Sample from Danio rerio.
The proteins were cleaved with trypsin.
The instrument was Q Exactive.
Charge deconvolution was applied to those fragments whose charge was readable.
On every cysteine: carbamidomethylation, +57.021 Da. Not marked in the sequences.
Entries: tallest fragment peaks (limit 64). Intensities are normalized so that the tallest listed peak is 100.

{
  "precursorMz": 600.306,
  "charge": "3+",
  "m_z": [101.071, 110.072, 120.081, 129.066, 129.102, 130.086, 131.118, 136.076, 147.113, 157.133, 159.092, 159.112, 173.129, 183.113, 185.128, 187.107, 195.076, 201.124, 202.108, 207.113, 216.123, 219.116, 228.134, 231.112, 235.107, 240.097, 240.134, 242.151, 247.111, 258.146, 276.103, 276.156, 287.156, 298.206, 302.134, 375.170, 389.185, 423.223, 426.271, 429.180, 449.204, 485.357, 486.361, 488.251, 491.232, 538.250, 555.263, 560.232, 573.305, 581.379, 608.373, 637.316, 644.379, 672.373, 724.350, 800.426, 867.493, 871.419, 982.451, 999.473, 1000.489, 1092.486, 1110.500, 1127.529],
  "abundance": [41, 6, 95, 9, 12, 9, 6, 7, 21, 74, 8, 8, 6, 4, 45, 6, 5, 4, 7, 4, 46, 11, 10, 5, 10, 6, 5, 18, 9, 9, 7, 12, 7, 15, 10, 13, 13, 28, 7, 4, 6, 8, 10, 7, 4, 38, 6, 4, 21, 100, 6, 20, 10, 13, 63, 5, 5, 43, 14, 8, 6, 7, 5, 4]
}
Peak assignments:
y1	147.113
y2	276.156
y3	423.223
y4	538.250
y5	637.316
y6	724.350
y7	871.419
y8	999.473
y9	1127.529
b2	185.128
b4	426.271
b5	573.305
b6	672.373
b7	800.426
y1-H2O	129.102
y1-NH3	130.086
y2-H2O	258.146
y8-NH3	982.451
y8-H2O^2	491.232
y9-NH3	1110.500
y9-H2O^2	555.263
b6-CH4SO	608.373
a2	157.133
a6	644.379
internal-SV-CO	159.112
internal-SV	187.107
internal-FS-CO	207.113
internal-M[Oxidation]V-CO	219.116
internal-VQ	228.134
internal-FS	235.107
internal-LQ	242.151
internal-M[Oxidation]V	247.111
internal-QM[Oxidation]	276.103
internal-SVD	302.134
internal-QM[Oxidation]V	375.170
internal-LQM[Oxidation]	389.185
internal-FSVD	449.204
internal-LQM[Oxidation]V	488.251
Imm-Q	101.071
Imm-F	120.081
Peptide call: ALLQM[Oxidation]VQQFSVDFEK
ID confidence: 99%
Close rivals: none
Molecular formula: C81H127N19O25S | Neutral mass: 1797.896 Da | Residues the ladder does not order: A1-L2, L3-Q4